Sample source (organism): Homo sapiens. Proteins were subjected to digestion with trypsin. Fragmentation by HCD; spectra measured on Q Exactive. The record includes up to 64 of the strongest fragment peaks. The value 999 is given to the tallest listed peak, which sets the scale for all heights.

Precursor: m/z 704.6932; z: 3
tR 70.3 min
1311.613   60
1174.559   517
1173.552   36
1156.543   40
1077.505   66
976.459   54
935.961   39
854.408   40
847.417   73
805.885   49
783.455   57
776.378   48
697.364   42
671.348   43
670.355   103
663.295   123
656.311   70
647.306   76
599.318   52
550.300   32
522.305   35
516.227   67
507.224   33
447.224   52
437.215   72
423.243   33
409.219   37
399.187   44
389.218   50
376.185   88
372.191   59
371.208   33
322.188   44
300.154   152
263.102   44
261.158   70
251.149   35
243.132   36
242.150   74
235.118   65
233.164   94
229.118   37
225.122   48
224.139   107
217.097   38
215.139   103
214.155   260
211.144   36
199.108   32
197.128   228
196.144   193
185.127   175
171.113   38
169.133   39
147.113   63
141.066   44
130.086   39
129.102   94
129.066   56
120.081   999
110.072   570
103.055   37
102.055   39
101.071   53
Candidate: QLFLDAIHPTEAIFSEDR(+10) (very strong)
Elemental formula: C89[13C]6H144N20[15N]4O30; Calculated mass: 2111.0563 Da; Bond coverage: 13 of 17; Species: Homo sapiens
Fragment matches: 101.071 = a1 | 102.055 = imm(E) | 110.072 = imm(H) | 120.081 = imm(F) | 171.113 = internal PT-CO | 185.127 = y1 | 199.108 = internal PT | 214.155 = a2 | 224.139 = b2-H2O | 225.122 = b2-NH3 | 229.118 = internal LD | 233.164 = internal LF-CO | 235.118 = internal HP | 242.150 = b2 | 251.149 = internal IH | 261.158 = internal LF | 300.154 = y2 | 322.188 = internal AIH | 371.208 = b3-H2O | 372.191 = b3-NH3 | 376.185 = internal FLD | 389.218 = b3 | 399.187 = internal PTEA | 437.215 = internal DAIH | 447.224 = internal FLDA | 516.227 = y4 | 599.318 = b5-H2O | 647.306 = y11-H2O^2 | 656.311 = y11^2 | 663.295 = y5 | 670.355 = b6-H2O | 776.378 = y6 | 805.885 = y14^2 | 847.417 = y7 | 935.961 = y16^2 | 976.459 = y8 | 1077.505 = y9 | 1156.543 = y10-H2O | 1174.559 = y10 | 1311.613 = y11